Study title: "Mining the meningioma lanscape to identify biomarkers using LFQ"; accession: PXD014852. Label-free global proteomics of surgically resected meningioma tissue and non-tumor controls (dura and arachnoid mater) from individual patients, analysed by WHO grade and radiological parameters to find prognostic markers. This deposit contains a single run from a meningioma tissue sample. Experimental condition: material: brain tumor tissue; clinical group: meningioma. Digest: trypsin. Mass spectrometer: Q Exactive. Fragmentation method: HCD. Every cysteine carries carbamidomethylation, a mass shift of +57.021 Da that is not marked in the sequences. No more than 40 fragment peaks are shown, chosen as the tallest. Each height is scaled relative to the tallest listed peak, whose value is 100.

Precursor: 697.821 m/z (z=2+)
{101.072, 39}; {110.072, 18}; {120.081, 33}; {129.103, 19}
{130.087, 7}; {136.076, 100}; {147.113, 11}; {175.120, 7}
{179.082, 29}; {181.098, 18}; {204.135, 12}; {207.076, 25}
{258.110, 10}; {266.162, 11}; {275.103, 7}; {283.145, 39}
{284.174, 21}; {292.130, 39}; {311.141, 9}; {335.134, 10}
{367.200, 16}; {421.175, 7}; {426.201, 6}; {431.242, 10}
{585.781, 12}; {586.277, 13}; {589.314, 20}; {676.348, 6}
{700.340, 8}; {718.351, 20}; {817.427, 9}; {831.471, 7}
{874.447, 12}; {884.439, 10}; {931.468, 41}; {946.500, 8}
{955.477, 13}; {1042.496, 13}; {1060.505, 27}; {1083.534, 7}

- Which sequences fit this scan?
  1. [Carbamyl]-YQEGGVESAFHK | 0.90

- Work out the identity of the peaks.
  147.113: y1, 284.174: y2, 431.242: y3, 589.314: y5, 718.351: y6, 817.427: y7, 874.447: y8, 931.468: y9, 1060.505: y10, 207.076: b1, 335.134: b2, 129.103: y1-H2O, 130.087: y1-NH3, 266.162: y2-H2O, 700.340: y6-H2O, 1042.496: y10-H2O, 585.781: y11-H2O++, 586.277: y11-NH3++, 179.082: a1, 258.110: int(QE), 101.072: imm(Q), 110.072: imm(H), 120.081: imm(F), 136.076: imm(Y)

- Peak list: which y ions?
  y1, y2, y3, y5, y6, y7, y8, y9 and y10.

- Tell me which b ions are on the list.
  b1 and b2.

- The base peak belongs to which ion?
  The peak at m/z 136.076 is assigned to imm(Y), which represents the immonium ion of tyrosine.

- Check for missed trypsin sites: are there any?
  Missed sites: 0.